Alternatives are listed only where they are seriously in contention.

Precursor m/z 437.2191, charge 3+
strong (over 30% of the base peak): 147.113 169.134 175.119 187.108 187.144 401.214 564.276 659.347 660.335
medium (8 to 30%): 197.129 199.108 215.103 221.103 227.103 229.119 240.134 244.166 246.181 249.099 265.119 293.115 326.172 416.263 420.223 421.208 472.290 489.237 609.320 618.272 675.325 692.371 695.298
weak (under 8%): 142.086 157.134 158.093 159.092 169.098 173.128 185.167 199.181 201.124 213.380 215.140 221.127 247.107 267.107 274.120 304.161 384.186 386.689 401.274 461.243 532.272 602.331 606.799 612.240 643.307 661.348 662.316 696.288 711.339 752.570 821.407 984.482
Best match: PVEYEKYPER, 99%
Elemental formula: C60H88N14O19 | Error: +0.3 ppm | Cleavages seen: 9 of 9 | Protein match: Alpha-aminoadipic semialdehyde synthase, mitochondrial (Aass, A2VCW9) | Protein's organism: Rattus norvegicus | Specificity: one end was not made by the enzyme | Residues whose order the peaks leave open: none
Fragment annotation:
* 175.119 = y1
* 304.161 = y2
* 401.214 = y3
* 564.276 = y4
* 692.371 = y5
* 821.407 = y6
* 984.482 = y7
* 606.799 = y9++
* 197.129 = b2
* 326.172 = b3
* 489.237 = b4
* 618.272 = b5
* 158.093 = y1-NH3
* 384.186 = y3-NH3
* 169.134 = a2
* 199.108 = int(PE-CO)
* 201.124 = int(VE-CO)
* 227.103 = int(PE)
* 229.119 = int(VE)
* 265.119 = int(EY-CO)
* 293.115 = int(EY)
* 421.208 = int(YEK)

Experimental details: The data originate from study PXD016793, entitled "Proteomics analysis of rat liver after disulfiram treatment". The sample was obtained from Rattus norvegicus. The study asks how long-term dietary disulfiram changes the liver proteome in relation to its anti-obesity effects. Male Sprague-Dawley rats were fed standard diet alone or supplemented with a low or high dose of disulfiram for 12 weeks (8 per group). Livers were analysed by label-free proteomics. Experimental condition: strain: Sprague-Dawley; material: liver; treatment: none (standard diet alone); dose: 0 mg/kg body weight; medium: standard diet; time: 12 weeks. The protease used was trypsin. Fragmentation: HCD; instrument: Q Exactive.